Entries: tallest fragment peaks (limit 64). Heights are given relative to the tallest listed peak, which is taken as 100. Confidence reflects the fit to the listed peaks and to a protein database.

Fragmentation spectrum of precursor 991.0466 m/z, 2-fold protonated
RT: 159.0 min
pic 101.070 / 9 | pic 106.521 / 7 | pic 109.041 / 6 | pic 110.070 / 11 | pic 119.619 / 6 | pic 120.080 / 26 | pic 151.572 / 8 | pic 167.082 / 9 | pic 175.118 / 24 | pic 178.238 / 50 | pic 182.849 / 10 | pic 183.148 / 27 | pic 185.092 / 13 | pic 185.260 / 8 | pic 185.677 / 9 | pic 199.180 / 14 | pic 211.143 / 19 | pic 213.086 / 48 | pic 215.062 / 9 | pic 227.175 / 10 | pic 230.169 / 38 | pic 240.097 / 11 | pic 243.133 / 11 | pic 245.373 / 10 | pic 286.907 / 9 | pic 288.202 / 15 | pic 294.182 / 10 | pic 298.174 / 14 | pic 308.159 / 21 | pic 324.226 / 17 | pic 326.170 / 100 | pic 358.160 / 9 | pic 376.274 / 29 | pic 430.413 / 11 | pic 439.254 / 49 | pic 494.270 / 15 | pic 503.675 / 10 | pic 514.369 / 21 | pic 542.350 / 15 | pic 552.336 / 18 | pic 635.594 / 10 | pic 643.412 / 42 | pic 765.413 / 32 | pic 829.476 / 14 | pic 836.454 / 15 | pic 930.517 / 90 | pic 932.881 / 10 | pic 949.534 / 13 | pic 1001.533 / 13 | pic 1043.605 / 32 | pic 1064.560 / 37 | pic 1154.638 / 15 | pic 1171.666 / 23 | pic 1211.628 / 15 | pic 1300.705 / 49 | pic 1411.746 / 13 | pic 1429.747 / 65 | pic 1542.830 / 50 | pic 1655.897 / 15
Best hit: DPLLLEEQLTADEILIR (99%)
Elemental formula: C88H149N21O30
Error: +0.4 ppm
Bond coverage: 13 of 16
From protein: Glutaryl-CoA dehydrogenase, mitochondrial (GCDH, A0ABI8ARR6)
Residues: 52-68
Species: Felis catus
Precursor neutral mass: 1980.079 Da
Interpreted peaks:
mz,ion
101.070,Imm-Q
175.118,y1
183.148,internal PL-CO
185.092,a2
199.180,internal LL-CO
211.143,internal PL
213.086,b2
227.175,internal LL
243.133,internal LE
288.202,y2
298.174,a3
308.159,b3-H2O
324.226,internal PLL
326.170,b3
358.160,internal DEI
439.254,b4
514.369,y4
552.336,b5
643.412,y5
829.476,y7
930.517,y8
1043.605,y9
1154.638,y10-NH3
1171.666,y10
1300.705,y11
1411.746,y12-H2O
1429.747,y12
1542.830,y13

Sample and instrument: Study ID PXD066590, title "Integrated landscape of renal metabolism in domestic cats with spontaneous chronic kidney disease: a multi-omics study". Organism: Felis catus. The sample: material: kidney cortex. Enzyme used for proteolysis: trypsin. The instrument used was Orbitrap Fusion Lumos.